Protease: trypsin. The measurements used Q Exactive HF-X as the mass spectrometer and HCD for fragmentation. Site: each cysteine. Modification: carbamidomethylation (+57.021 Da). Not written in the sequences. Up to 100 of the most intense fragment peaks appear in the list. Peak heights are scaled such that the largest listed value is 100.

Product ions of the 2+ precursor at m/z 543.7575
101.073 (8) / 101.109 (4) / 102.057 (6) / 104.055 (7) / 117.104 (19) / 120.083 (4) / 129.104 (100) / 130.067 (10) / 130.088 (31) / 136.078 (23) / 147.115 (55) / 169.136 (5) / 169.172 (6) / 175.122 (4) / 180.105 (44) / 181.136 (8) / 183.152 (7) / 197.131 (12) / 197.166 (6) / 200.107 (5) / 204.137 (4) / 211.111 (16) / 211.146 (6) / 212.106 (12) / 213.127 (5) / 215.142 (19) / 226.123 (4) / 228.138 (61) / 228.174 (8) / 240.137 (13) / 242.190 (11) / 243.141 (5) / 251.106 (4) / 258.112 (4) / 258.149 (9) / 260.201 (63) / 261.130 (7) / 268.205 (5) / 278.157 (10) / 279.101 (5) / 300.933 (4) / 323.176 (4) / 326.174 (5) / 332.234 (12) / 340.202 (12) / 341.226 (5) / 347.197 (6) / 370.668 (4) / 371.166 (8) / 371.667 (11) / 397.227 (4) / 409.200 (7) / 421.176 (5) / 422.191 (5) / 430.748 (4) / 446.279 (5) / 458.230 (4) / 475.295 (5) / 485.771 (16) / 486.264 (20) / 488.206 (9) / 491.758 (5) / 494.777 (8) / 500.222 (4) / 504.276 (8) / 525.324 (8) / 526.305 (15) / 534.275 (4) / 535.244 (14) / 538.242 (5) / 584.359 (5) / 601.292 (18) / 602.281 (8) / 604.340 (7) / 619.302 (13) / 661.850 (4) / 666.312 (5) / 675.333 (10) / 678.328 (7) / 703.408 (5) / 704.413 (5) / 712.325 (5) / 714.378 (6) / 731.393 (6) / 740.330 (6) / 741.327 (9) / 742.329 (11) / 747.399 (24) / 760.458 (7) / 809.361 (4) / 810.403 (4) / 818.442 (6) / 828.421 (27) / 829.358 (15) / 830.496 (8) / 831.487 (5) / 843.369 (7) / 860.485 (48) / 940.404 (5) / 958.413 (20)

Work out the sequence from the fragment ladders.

Charge 2+ and m/z 543.7575 put the neutral mass of the precursor at 1085.500 Da.

In the y series, reading runs from the C-terminus and begins at water plus a proton (19.018):
y1 147.115: +128.097 = K
y2 278.157: +131.042 = M
y3 409.200: +131.043 = M
y4 538.242: +129.042 = E
y 958.413: +420.171 = an unassigned stretch
MH+ minus the last y ion: 128.09 = K

Series: b; read from: N-terminus; start: a proton (1.007):
b2 258.149: +257.142 = a gap consistent with E + K, or R + T
b 809.361: +551.212 = an unassigned stretch
b 940.404: +131.043 = M
Remainder from the last b ion to MH+ minus water: 128.09 = K

From b 258.149, y 958.413 and the neutral mass: 129.05 = E
From b 258.149, y 538.242 and the neutral mass: 291.12 = a gap consistent with Q + Y

These steps get as far as KE[291.12 Da]EMMK, leaving the gaps open.

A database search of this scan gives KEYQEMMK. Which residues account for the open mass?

291.12 = YQ (calculated 291.122)
The peptide's calculated mass is 1085.489 Da.

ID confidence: 0.99
Matched peaks: immonium Q 101.073, a1 101.109, immonium E 102.057, immonium M 104.055, y1-H2O 129.104, y1-NH3 130.088, immonium Y 136.078, y1 147.115, b2-H2O 240.137, b2 258.149, y2-NH3 261.130, y2 278.157, y3 409.200, p-NH3++ 535.244, y4 538.242, b6 809.361, b7 940.404, y7 958.413